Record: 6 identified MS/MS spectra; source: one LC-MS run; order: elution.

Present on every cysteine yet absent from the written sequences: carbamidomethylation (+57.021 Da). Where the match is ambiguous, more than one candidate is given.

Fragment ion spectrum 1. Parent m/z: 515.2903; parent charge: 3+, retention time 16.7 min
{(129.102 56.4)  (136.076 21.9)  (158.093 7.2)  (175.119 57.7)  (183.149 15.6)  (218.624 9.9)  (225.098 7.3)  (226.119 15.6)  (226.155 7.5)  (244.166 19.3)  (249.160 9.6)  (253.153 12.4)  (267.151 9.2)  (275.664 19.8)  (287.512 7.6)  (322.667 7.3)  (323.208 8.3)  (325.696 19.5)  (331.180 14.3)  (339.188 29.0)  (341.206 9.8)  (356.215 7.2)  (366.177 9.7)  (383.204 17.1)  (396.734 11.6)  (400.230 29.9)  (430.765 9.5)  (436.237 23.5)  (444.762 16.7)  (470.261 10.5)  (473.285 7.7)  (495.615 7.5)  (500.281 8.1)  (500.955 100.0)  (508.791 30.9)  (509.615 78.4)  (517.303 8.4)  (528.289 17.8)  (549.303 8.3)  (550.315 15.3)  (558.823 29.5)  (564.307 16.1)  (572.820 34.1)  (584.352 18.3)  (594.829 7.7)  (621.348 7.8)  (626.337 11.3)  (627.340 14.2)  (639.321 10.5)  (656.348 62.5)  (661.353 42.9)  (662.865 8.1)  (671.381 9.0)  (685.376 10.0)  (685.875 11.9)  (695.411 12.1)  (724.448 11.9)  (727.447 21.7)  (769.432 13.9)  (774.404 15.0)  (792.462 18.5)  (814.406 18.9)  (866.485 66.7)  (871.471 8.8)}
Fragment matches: y1 +R = 175.12 | y3 +PQ = 400.23 | y4 +Q = 528.29 | y5 +Q = 656.35 | y6 +I = 769.43 | y7 +P = 866.49 | y10 2+ +PPQ = 594.83 | b2 +(carb)-RR = 356.22 | b4 +PP = 550.32 | b4 2+ = 275.66 | b7 2+ +QPI = 444.76 | b8 2+ +Q = 508.79 | b9 2+ +Q = 572.82 | b10 2+ +P = 621.35 | b11 2+ +Q = 685.38 | y1-NH3 = 158.09 | y3-NH3 = 383.20 | y5-NH3 = 639.32 | b2-NH3 = 339.19 | b3-NH3 = 436.24 | b3-NH3 2+ = 218.62 | b4-NH3 2+ = 267.15 | b5-NH3 = 661.35 | b5-NH3 2+ = 331.18 | b8-NH3 2+ = 500.28 | b9-NH3 2+ = 564.31 | p-NH3 3+ = 509.62 | PQ internal = 226.12 | b11 2+ M+1 = 685.88
Proposed peptide: (carb)-RRPPQPIQQPQR (0.99)
Measured neutral mass: 1542.849 Da

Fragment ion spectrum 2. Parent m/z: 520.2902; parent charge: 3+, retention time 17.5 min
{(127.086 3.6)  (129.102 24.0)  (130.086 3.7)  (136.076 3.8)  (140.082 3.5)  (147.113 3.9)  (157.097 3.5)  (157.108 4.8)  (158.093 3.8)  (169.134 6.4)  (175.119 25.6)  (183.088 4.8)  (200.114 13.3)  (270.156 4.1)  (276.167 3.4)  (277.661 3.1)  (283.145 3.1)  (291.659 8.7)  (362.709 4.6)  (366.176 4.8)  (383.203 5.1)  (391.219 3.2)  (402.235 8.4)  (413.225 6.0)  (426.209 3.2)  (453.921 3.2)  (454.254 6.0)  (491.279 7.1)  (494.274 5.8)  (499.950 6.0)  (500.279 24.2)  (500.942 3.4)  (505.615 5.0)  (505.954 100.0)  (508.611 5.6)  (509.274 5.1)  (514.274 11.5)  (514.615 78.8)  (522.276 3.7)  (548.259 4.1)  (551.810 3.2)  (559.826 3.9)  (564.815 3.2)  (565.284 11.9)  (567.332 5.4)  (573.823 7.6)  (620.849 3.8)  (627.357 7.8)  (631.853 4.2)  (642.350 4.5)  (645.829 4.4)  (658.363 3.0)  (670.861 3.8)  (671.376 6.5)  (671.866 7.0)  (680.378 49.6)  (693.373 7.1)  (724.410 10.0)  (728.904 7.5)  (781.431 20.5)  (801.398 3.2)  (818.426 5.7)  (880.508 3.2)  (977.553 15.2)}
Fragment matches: y1 +R = 175.12 | y2 +T = 276.17 | y3 +H = 413.23 | y4 +T = 514.27 | y5 +L = 627.36 | y6 +P = 724.41 | y6 2+ = 362.71 | y7 +G = 781.43 | y7 2+ = 391.22 | y8 +V = 880.51 | y9 +P = 977.55 | y10 2+ +R = 567.33 | y11 2+ +E = 631.85 | y12 2+ +P = 680.38 | y12 3+ = 453.92 | b1 +(carb)-R = 200.11 | b3 +PE = 426.21 | b4 2+ +R = 291.66 | b10 2+ = 573.82 | b11 2+ +H = 642.35 | y1-H2O = 157.11 | y1-NH3 = 158.09 | y12-H2O 2+ = 671.38 | y12-NH3 2+ = 671.87 | b2-H2O 2+ = 140.08 | b4-NH3 = 565.28 | b4-NH3 2+ = 283.15 | b7-NH3 = 818.43 | b10-H2O 2+ = 564.82 | p-NH3 3+ = 514.62 | VG-CO internal = 129.10 | VG internal = 157.10 | PER internal = 383.20
Proposed peptide: (carb)-RPERPVGPLTHTR (0.99)
Measured neutral mass: 1557.849 Da

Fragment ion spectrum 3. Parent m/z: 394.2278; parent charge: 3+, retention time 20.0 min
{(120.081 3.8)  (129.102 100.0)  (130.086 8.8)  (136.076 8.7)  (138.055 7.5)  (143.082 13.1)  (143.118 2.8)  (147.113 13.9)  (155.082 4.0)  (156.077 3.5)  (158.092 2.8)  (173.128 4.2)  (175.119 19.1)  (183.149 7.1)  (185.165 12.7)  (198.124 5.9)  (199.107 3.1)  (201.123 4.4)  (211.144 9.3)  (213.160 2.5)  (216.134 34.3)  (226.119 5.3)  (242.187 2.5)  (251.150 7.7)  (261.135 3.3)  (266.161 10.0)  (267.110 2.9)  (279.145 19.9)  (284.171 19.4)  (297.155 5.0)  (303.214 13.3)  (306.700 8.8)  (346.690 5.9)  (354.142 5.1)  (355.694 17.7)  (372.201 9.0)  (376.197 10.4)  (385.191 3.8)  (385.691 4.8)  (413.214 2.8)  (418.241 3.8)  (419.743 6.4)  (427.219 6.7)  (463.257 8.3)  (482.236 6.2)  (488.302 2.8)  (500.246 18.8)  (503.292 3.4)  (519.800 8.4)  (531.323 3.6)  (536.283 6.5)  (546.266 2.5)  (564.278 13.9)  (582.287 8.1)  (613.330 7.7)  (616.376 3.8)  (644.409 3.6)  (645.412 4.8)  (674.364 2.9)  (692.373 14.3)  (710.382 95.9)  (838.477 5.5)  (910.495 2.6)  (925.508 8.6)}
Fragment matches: y1 +K = 147.11 | y2 +H = 284.17 | y3 +E = 413.21 | y4 +S = 500.25 | y5 +I = 613.33 | y6 +P = 710.38 | y6 2+ = 355.69 | y7 +K = 838.48 | y7 2+ = 419.74 | y8 +S = 925.51 | y8 2+ = 463.26 | y9 2+ +I = 519.80 | b1 +(carb)-V = 143.08 | y1-H2O = 129.10 | y1-NH3 = 130.09 | y2-H2O = 266.16 | y4-H2O = 482.24 | y6-H2O = 692.37 | y6-H2O 2+ = 346.69 | SEH internal = 354.14 | PISE internal = 427.22 | PISEH internal = 564.28
Proposed peptide: (carb)-VISKPISEHK (0.99)
Measured neutral mass: 1179.662 Da

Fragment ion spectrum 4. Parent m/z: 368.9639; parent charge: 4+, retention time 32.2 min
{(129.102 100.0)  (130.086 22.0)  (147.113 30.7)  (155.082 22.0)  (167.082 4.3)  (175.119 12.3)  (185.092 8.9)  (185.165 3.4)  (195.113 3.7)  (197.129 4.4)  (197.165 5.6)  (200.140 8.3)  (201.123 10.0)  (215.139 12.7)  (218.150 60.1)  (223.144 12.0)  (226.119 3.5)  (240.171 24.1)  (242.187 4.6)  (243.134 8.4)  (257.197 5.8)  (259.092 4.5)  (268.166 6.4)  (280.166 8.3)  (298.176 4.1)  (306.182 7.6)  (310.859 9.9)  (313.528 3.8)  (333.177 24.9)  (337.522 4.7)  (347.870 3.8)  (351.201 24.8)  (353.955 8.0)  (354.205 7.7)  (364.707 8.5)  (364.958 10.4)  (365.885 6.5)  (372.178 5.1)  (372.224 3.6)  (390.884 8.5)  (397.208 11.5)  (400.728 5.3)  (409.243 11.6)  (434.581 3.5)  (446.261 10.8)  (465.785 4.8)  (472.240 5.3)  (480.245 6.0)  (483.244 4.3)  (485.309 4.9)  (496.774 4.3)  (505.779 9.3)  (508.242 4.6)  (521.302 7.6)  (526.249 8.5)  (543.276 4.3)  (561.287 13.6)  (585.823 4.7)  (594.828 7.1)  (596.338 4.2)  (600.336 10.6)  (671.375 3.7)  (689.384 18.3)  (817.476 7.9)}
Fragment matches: y1 +K = 147.11 | y2 +A = 218.15 | y3 +D = 333.18 | y4 +L = 446.26 | y5 +D = 561.29 | y6 +K = 689.38 | y7 +K = 817.48 | y7 2+ = 409.24 | y8 2+ +I = 465.79 | y8 3+ = 310.86 | y10 2+ +EE = 594.83 | y11 3+ +L = 434.58 | b4 = 543.28 | y1-H2O = 129.10 | y1-NH3 = 130.09 | y2-H2O = 200.14 | y2-NH3 = 201.12 | y6-H2O = 671.38 | y7-NH3 2+ = 400.73 | y9-H2O 2+ = 521.30 | y10-H2O 2+ = 585.82 | b2-NH3 = 268.17 | b3-NH3 = 397.21 | b4-NH3 = 526.25 | b8-NH3 2+ = 505.78 | a2 = 257.20 | p-NH3 4+ = 364.71 | LE-CO internal = 215.14 | IK internal = 242.19 | LE internal = 243.13 | EE internal = 259.09 | LEE internal = 372.18 | KKD internal = 372.22 | KDLD internal = 472.24 | IKKD internal = 485.31 | p-NH3 4+ M+1 = 364.96
Proposed peptide: (carb)-KLEEIKKDLDAK (0.99)
Measured neutral mass: 1471.826 Da

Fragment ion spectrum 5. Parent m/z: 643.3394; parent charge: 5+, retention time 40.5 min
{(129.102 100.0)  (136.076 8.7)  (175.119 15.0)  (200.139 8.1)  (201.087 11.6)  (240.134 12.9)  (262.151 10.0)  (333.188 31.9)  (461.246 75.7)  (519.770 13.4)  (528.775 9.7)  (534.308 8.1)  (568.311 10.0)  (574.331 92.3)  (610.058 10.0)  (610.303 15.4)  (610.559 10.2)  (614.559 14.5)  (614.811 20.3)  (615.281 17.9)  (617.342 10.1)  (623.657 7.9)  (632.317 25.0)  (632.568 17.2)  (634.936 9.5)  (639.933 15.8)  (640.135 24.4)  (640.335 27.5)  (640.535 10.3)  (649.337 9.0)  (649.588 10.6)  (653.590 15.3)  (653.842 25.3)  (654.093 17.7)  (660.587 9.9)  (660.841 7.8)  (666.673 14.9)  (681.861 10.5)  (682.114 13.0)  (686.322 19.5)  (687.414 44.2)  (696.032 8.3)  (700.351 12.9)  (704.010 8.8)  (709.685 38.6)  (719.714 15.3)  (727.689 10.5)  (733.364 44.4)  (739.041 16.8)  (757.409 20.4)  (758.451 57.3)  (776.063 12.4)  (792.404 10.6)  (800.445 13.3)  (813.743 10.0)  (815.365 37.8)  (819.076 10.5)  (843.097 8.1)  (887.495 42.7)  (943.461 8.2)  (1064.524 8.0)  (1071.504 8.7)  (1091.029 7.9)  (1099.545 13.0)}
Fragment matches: y1 +R = 175.12 | y2 +S = 262.15 | y3 +A = 333.19 | y4 +Q = 461.25 | y5 +L = 574.33 | y6 +L = 687.41 | y7 +A = 758.45 | y8 +E = 887.50 | y18 3+ = 696.03 | y19 3+ +A = 719.71 | y20 3+ +L = 757.41 | b5 = 615.28 | b6 +A = 686.32 | b7 +E = 815.37 | b8 +K = 943.46 | b9 2+ +L = 528.78 | b16 3+ = 623.66 | b17 3+ +E = 666.67 | b18 3+ +E = 709.69 | b19 2+ +A = 1099.55 | b19 3+ = 733.36 | b20 3+ +K = 776.06 | b21 3+ +E = 819.08 | b9-H2O 2+ = 519.77 | b19-NH3 2+ = 1091.03 | p-NH3 5+ = 639.93 | AK internal = 200.14 | EA internal = 201.09 | p-NH3 5+ M+1 = 640.14 | p-NH3 5+ M+2 = 640.34 | p-NH3 5+ M+3 = 640.54
Proposed peptide: (carb)-RAQSEAEKLAKERQEAEEAKEALLQASR (0.99)
Measured neutral mass: 3211.661 Da

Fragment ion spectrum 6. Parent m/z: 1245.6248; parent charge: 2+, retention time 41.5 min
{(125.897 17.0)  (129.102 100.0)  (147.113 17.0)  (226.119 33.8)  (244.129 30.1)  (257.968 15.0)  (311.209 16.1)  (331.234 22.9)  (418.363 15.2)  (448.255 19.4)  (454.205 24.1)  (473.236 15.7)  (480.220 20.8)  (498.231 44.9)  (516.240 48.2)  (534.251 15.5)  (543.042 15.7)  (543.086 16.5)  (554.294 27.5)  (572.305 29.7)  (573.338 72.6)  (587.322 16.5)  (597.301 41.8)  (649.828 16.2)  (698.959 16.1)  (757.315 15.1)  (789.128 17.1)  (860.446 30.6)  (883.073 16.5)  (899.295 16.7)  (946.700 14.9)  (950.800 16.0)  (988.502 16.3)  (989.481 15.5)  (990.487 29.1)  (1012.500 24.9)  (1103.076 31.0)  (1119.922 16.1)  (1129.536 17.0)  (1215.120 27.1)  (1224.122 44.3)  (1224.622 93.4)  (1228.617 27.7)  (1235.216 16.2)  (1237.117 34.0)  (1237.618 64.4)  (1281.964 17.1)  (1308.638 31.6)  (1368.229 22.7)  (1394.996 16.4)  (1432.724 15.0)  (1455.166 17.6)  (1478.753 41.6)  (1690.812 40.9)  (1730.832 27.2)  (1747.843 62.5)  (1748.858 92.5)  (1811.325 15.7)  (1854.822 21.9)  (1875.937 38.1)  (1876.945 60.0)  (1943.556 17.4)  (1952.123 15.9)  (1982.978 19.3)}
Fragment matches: y1 +K = 147.11 | y3 +AI = 331.23 | y5 +NQ = 573.34 | y8 +ATD = 860.45 | y9 +E = 989.48 | y12 +TAF = 1308.64 | y14 +GL = 1478.75 | y16 +PD = 1690.81 | y17 +G = 1747.84 | y18 +K = 1875.94 | b5 = 516.24 | b10 = 1012.50 | y1-H2O = 129.10 | y17-NH3 = 1730.83 | b5-H2O = 498.23 | b6-H2O = 597.30 | p-NH3 2+ = 1237.12 | p-NH3 2+ M+1 = 1237.62 | y17 M+1 = 1748.86 | y18 M+1 = 1876.95
Proposed peptide: (carb)-GADKTVKGPDGLTAFEATDNQAIK (0.90)
Measured neutral mass: 2489.235 Da

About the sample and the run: Organism(s): Homo sapiens. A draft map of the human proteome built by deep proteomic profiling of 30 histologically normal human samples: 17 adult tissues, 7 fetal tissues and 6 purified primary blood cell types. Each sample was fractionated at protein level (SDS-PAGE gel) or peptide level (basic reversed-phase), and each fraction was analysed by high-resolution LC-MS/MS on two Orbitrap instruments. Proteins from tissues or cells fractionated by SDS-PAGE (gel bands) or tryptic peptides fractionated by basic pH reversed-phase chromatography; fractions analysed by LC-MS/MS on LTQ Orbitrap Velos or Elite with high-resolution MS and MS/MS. Sample details: clinical group: histologically normal; time: adult; material: natural killer cells; extract: basic reversed-phase peptide fractionation; method: basic reversed-phase fractionation, LTQ Orbitrap Elite; fraction: 24. The sample was digested using trypsin. Fragmentation was done with HCD.